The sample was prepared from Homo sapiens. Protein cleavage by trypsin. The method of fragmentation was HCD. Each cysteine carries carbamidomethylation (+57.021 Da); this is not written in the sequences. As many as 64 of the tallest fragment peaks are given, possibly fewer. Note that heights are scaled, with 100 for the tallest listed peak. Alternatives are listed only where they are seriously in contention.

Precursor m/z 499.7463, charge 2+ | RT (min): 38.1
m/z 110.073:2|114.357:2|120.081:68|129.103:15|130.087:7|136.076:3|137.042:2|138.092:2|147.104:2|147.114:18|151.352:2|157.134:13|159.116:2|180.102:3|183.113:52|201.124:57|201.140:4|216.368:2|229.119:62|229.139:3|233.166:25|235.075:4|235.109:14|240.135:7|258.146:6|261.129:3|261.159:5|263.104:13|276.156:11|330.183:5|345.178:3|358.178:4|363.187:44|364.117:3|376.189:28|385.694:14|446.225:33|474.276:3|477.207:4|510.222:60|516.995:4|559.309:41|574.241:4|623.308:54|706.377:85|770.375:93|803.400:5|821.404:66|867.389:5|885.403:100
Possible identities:
#1 LDFLM(ox)SEK: 99%
Theoretical neutral mass: 997.4790 Da
Matched intensity: 88%
Protein match: Protein FAM135B (FAM135B, Q49AJ0)
Protein positions: 1171-1178
Species: Homo sapiens
Neutral mass: 997.478 Da
Order not shown by the fragments: none
Assignments: {"immonium F": 120.081, "y1-H2O": 129.103, "y1-NH3": 130.087, "y1": 147.114, "a2": 201.124, "b2": 229.119, "int(FL-CO)": 233.166, "int(M(ox)S)": 235.075, "int(DF-CO)": 235.109, "y2-H2O": 258.146, "int(LM(ox))": 261.129, "int(FL)": 261.159, "int(DF)": 263.104, "y2": 276.156, "y3-H2O": 345.178, "b3-H2O": 358.178, "y3": 363.187, "int(M(ox)SE)": 364.117, "b3": 376.189, "y6²⁺": 385.694, "y4-CH4SO": 446.225, "y4": 510.222, "y5-CH4SO": 559.309, "y5": 623.308, "y6-CH4SO": 706.377, "y6": 770.375, "y7-CH4SO": 821.404, "y7-H2O": 867.389, "y7": 885.403}